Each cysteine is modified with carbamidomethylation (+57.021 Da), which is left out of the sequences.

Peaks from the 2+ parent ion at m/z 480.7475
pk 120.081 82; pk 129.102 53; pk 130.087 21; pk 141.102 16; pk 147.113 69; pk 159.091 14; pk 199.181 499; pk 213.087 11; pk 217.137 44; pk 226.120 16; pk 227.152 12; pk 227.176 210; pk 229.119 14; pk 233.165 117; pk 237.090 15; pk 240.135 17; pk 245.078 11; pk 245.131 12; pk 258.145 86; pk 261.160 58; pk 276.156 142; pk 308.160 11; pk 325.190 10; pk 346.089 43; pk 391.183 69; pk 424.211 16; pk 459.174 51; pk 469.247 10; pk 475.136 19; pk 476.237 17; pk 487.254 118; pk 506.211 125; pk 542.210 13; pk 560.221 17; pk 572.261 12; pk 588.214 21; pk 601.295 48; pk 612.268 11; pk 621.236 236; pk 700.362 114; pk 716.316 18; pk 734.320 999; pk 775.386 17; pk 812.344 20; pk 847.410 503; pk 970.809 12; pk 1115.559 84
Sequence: ILLDDDEK (confidence 99%)
Mods: none | Theoretical neutral mass: 959.4811 Da | Precursor mass error: -0.7 ppm | Share of listed intensity explained: 77% | Backbone bonds with an ion: 7 of 7 | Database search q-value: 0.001 | Protein's organism: Trichoplusia ni | Order taken from the database: none
Peak identities: 147.113 is y1 +K, 276.156 is y2 +E, 391.183 is y3 +D, 506.211 is y4 +D, 621.236 is y5 +D, 734.320 is y6 +L, 847.410 is y7 +L, 424.211 is y7^2+, 227.176 is b2 +IL, 129.102 is y1-H2O, 130.087 is y1-NH3, 258.145 is y2-H2O, 716.316 is y6-H2O, 199.181 is a2, 229.119 is int LD, 245.078 is int DE, 346.089 is int DDD, 459.174 is int LDDD

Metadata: The study's record names Spodoptera frugiperda and Trichoplusia ni. Recorded for this sample: strain: High Five; material: cells; extract: tryptic peptides, high pH reversed-phase prefractionated; method: MaxQuant Andromeda peak list, HCD FTMS. The protein sample was treated with trypsin for digestion. Peaks come from MaxQuant's processed lists, in which most multiply charged fragments are given as 1+.